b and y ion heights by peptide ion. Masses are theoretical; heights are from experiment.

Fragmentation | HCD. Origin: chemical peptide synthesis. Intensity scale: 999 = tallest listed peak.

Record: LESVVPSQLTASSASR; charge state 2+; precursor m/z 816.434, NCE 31
243.134 = 90 b2
330.166 = 80 b3
429.234 = 80 b4
507.252 = 20 y5
528.303 = 10 b5
552.786 = 60 y11^2
578.289 = 30 y6
602.320 = 30 y12^2
679.337 = 40 y7
792.421 = 60 y8
920.480 = 10 y9
1007.512 = 50 y10
1104.564 = 999 y11
1203.633 = 120 y12
1302.701 = 10 y13
1389.733 = 20 y14

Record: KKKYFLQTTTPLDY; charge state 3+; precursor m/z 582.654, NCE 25
129.102 = 30 b2^2
182.081 = 989 y1
257.197 = 10 b2
297.108 = 759 y2
507.245 = 110 y4
569.835 = 30 b9^2
620.358 = 629 b10^2
668.885 = 60 b11^2
725.427 = 759 b12^2
782.940 = 999 b13^2
1239.710 = 20 b10

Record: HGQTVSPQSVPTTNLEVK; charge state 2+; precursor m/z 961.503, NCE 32
147.113 = 120 y1
195.088 = 270 b2
246.181 = 220 y2
323.146 = 180 b3
375.224 = 70 y3
424.194 = 130 b4
461.723 = 10 b9^2
488.308 = 60 y4
523.262 = 310 b5
602.351 = 80 y5
610.294 = 420 b6
656.859 = 30 y12^2
703.398 = 70 y6
707.347 = 10 b7
774.394 = 80 b15^2
804.446 = 30 y7
835.406 = 100 b8
892.973 = 10 y17^2
901.499 = 999 y8
922.438 = 100 b9
1000.567 = 70 y9
1021.506 = 589 b10
1087.599 = 90 y10
1215.658 = 20 y11
1219.607 = 40 b12
1312.711 = 410 y12
1320.654 = 20 b13
1399.743 = 270 y13
1434.697 = 40 b14
1498.811 = 60 y14
1547.781 = 30 b15
1599.859 = 60 y15
1676.824 = 70 b16
1727.917 = 20 y16
1775.892 = 10 b17
1784.939 = 20 y17

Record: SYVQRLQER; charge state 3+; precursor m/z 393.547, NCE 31
175.119 = 110 y1
251.103 = 60 b2
304.162 = 20 y2
351.206 = 40 y5^2
415.236 = 230 y6^2
432.220 = 30 y3
464.770 = 999 y7^2
545.304 = 60 y4
546.301 = 140 y8^2

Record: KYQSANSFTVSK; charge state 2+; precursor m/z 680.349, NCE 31
147.113 = 460 y1
234.145 = 999 y2
292.166 = 280 b2
333.213 = 240 y3
420.224 = 260 b3
434.261 = 200 y4
853.441 = 220 y8
940.473 = 599 y9
1027.484 = 240 b9
1068.532 = 679 y10
1126.553 = 200 b10
1231.595 = 839 y11

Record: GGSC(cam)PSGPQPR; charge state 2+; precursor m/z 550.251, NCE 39
115.050 = 60 b2
175.119 = 40 y1
202.082 = 50 b3
272.172 = 160 y2
362.113 = 10 b4
369.698 = 80 y7^2
400.230 = 10 y3
449.714 = 20 y8^2
497.283 = 100 y4
554.305 = 160 y5
641.337 = 200 y6
738.389 = 999 y7
898.420 = 40 y8

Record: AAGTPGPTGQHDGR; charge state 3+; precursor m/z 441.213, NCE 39
143.081 = 470 b2
175.119 = 180 y1
200.103 = 200 b3
232.140 = 999 y2
242.617 = 130 y4^2
301.151 = 110 b4
335.157 = 130 y6^2
347.167 = 330 y3
385.681 = 170 y7^2
434.207 = 539 y8^2
462.718 = 410 y9^2
484.226 = 400 y4
511.244 = 150 y10^2
612.285 = 90 y5
669.306 = 599 y6
770.354 = 509 y7
867.407 = 280 y8
924.428 = 490 y9
1021.481 = 40 y10

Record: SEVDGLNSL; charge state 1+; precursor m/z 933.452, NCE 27
217.082 = 240 b2
219.134 = 40 y2
316.150 = 270 b3
333.177 = 210 y3
431.177 = 170 b4
446.261 = 60 y4
488.199 = 360 b5
503.282 = 90 y5
601.283 = 999 b6
618.309 = 180 y6
715.326 = 350 b7
717.378 = 200 y7
802.358 = 450 b8

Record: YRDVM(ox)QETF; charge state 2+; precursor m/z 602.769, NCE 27
166.086 = 559 y1
267.134 = 759 y2
320.172 = 80 b2
341.155 = 150 b5^2
396.177 = 40 y3
405.184 = 180 b6^2
435.199 = 60 b3
469.705 = 370 b7^2
520.229 = 470 b8^2
524.235 = 40 y4
534.267 = 230 b4
671.271 = 20 y5
681.302 = 729 b5
809.361 = 470 b6
938.404 = 999 b7
1039.451 = 380 b8

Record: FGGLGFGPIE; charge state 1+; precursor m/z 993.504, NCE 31
148.060 = 40 y1
205.097 = 60 b2
261.145 = 110 y2
262.119 = 180 b3
358.197 = 779 y3
375.203 = 40 b4
415.219 = 999 y4
432.224 = 230 b5
562.287 = 210 y5
579.293 = 130 b6
619.309 = 260 y6
636.314 = 60 b7
732.393 = 60 y7
733.367 = 80 b8
789.414 = 60 y8
846.436 = 120 y9

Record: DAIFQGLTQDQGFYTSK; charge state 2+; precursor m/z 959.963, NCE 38
147.113 = 230 y1
187.071 = 739 b2
234.145 = 549 y2
300.155 = 999 b3
335.193 = 490 y3
447.224 = 70 b4
498.256 = 599 y4
632.304 = 60 b6
645.324 = 260 y5
702.346 = 480 y6
830.404 = 280 y7
945.431 = 290 y8
1073.490 = 70 y9
1174.537 = 310 y10
1344.643 = 210 y12

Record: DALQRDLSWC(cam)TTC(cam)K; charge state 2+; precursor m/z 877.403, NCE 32
147.113 = 230 y1
187.071 = 70 b2
300.155 = 80 b3
307.143 = 999 y2
408.191 = 460 y3
428.214 = 20 b4
450.233 = 30 b8^2
509.239 = 360 y4
543.272 = 20 b9^2
584.315 = 140 b5
623.288 = 40 b10^2
663.800 = 30 y10^2
669.269 = 400 y5
673.812 = 20 b11^2
699.342 = 310 b6
727.829 = 50 y11^2
812.426 = 310 b7
819.890 = 579 y13^2
855.349 = 240 y6
899.458 = 480 b8
942.381 = 190 y7
1055.465 = 110 y8
1085.537 = 519 b9
1170.492 = 90 y9
1245.568 = 290 b10
1326.593 = 60 y10
1346.616 = 200 b11
1447.663 = 240 b12
1454.651 = 40 y11
1607.694 = 80 b13

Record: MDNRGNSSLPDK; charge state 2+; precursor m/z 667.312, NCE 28
147.113 = 170 y1
262.140 = 70 y2
359.193 = 999 y3
472.277 = 50 y4
517.219 = 30 b4
544.278 = 999 y10^2
601.792 = 30 y11^2
646.341 = 30 y6
688.283 = 30 b6
817.405 = 40 y8
862.347 = 110 b8
975.431 = 949 b9
1187.511 = 170 b11

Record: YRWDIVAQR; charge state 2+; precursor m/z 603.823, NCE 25
175.119 = 490 y1
320.172 = 260 b2
374.215 = 110 y3
473.283 = 190 y4
586.367 = 879 y5
621.278 = 999 b4
701.394 = 160 y6
734.362 = 160 b5
833.430 = 360 b6
887.473 = 779 y7
904.468 = 200 b7
1032.526 = 500 b8